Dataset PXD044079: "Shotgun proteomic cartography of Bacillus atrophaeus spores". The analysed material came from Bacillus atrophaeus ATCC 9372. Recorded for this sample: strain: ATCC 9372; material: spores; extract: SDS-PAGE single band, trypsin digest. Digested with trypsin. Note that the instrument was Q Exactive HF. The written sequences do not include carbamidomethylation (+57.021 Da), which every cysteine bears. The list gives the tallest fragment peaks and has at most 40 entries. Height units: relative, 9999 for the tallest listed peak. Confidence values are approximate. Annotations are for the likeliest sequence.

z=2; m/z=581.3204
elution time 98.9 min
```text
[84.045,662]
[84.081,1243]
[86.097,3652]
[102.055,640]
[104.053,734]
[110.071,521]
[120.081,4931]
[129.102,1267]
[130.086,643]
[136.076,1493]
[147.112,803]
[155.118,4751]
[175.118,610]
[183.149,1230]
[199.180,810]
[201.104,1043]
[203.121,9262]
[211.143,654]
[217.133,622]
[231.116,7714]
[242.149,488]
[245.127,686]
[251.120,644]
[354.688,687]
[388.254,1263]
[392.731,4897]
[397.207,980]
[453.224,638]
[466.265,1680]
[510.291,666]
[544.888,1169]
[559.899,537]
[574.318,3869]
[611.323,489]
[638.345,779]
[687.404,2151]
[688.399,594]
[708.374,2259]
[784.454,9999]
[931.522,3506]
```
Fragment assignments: 147.112 (y1+) | 388.254 (y3+) | 574.318 (y5+) | 687.404 (y6+) | 784.454 (y7+) | 392.731 (y7++) | 931.522 (y8+) | 466.265 (y8++) | 231.116 (b2+) | 129.102 (y1-H2O+) | 130.086 (y1-NH3+) | 203.121 (a2+) | 183.149 (internal PI-CO) | 211.143 (internal PI) | 217.133 (internal FP-CO) | 242.149 (internal LQ) | 245.127 (internal FP) | 397.207 (internal PIGE) | 510.291 (internal PIGEL) | 638.345 (internal PIGELQ) | 84.045 (Imm-E-H2O) | 84.081 (Imm-K-NH3) | 86.097 (Imm-L/I) | 102.055 (Imm-E) | 104.053 (Imm-M) | 120.081 (Imm-F)
Likeliest peptide: VMFPIGELQK
ID confidence: secure, 99%
PTMs: none
Formula: C54H88N12O14S
Calculated monoisotopic mass: 1160.6264 Da
Share of listed intensity explained: 80%
Cleavages seen: 6 of 9
Organism: Bacillus atrophaeus